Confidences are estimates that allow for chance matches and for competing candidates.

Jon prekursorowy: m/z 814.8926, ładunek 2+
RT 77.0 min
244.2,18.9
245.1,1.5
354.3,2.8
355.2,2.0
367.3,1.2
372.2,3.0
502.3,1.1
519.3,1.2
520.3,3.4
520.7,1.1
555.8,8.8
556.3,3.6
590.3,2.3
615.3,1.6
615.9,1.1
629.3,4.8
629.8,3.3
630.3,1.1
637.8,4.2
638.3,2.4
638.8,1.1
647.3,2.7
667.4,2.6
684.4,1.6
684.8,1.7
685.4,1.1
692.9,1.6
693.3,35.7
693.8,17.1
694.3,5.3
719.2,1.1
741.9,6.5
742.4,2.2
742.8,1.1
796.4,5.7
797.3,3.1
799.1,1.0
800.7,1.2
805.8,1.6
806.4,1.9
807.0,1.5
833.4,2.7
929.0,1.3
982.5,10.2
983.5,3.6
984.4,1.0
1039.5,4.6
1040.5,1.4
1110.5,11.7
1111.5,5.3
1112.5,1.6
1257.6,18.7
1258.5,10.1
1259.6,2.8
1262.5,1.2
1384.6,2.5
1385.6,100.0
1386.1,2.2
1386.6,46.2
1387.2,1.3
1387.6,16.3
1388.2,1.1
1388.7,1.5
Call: [TMT6plex]-HWNEWGAFQPQ
Confidence: almost certain
Formula: C74[13C]4H102N19[15N]O19
Calculated monoisotopic mass: 1627.7735 Da
Explained intensity: 64%
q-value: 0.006
Observed mass: 1627.771 Da
Residues the ladder does not order: H1-N3
Annotated peaks: 244.2: y2, 372.2: y3, 590.3: y5, 647.3: y6, 833.4: y7, 667.4: b3, 796.4: b4, 982.5: b5, 1039.5: b6, 520.3: b6^2+, 1110.5: b7, 555.8: b7^2+, 1257.6: b8, 1385.6: b9, 693.3: b9^2+, 741.9: b10^2+, 354.3: y3-H2O, 797.3: b4 iso1, 983.5: b5 iso1, 1040.5: b6 iso1, 1111.5: b7 iso1, 1258.5: b8 iso1

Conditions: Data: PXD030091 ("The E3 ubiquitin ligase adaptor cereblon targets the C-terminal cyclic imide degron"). Species in the dataset: Homo sapiens and Bos taurus. Experimental condition: material: eye lens; extract: tryptic peptides, high-pH reversed-phase fraction; fraction: 4. The proteins had been digested by trypsin. Instrument and fragmentation method: Orbitrap Fusion Lumos, CID. Fragment m/z values are accurate only to about 0.5.